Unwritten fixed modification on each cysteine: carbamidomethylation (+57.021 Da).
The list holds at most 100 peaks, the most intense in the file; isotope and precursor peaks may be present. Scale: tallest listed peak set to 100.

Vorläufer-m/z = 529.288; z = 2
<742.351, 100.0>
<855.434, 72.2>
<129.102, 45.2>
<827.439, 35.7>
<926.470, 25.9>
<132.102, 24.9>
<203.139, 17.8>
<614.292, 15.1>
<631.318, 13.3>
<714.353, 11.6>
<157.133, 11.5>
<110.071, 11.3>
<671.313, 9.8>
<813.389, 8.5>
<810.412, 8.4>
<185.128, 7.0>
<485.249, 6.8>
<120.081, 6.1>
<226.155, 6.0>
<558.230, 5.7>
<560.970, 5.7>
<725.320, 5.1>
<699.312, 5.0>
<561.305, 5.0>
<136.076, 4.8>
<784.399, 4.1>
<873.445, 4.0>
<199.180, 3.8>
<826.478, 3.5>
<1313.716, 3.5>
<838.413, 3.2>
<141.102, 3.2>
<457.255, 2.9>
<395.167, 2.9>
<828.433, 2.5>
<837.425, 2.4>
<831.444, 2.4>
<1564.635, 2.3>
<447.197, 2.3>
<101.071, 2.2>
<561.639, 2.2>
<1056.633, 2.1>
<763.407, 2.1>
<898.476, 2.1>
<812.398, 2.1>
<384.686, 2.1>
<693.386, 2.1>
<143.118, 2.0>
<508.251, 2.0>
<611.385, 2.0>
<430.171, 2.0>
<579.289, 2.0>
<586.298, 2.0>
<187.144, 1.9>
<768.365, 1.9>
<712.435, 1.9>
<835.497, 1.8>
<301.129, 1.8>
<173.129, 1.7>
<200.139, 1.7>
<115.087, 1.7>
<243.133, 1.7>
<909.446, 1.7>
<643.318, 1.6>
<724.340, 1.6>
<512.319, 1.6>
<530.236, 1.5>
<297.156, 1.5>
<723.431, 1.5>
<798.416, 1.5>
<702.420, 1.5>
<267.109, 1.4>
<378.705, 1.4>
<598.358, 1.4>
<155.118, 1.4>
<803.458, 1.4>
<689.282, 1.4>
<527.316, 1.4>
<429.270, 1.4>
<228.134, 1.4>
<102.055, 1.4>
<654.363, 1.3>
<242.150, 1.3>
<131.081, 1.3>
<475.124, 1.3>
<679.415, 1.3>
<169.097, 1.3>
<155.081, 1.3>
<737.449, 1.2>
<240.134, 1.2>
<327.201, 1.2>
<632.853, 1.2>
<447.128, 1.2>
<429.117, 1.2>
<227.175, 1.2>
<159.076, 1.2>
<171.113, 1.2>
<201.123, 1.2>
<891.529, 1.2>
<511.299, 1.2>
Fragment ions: [(132.102, "y1"), (203.139, "y2"), (873.445, "y7"), (185.128, "b2"), (485.249, "b4"), (614.292, "b5"), (742.351, "b6"), (855.434, "b7"), (926.470, "b8"), (724.340, "b6-H2O"), (725.320, "b6-NH3"), (837.425, "b7-H2O"), (838.413, "b7-NH3"), (909.446, "b8-NH3"), (157.133, "a2"), (457.255, "a4"), (586.298, "a5"), (714.353, "a6"), (827.439, "a7"), (898.476, "a8"), (242.150, "QL internal"), (267.109, "HE internal"), (301.129, "YH internal"), (395.167, "HEQ internal"), (430.171, "YHE internal"), (508.251, "HEQL internal"), (558.230, "YHEQ internal"), (101.071, "Imm-Q"), (102.055, "Imm-E"), (110.071, "Imm-H"), (136.076, "Imm-Y")]
Possible sequences: {"ALYHEQLAL": "98%"}
Mods: none | Elemental formula: C49H76N12O14 | Monoisotopic mass: 1056.5604 Da | Cleavages seen: 6 of 8 | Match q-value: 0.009 | Order not shown by the fragments: A1-L2, Y3-H4

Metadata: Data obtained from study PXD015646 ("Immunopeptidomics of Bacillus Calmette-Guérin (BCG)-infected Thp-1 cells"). Experimental condition: organism: Homo sapiens infected with Mycobacterium bovis BCG; strain: THP-1; material: macrophage-like cells (PMA-differentiated); treatment: infection with BCG-GFP; extract: HLA class I-bound peptides (W6/32 immunoprecipitation); fraction: pooled even HPLC fractions. Protease digestion: not performed. Instrument for these spectra: Orbitrap Fusion Lumos.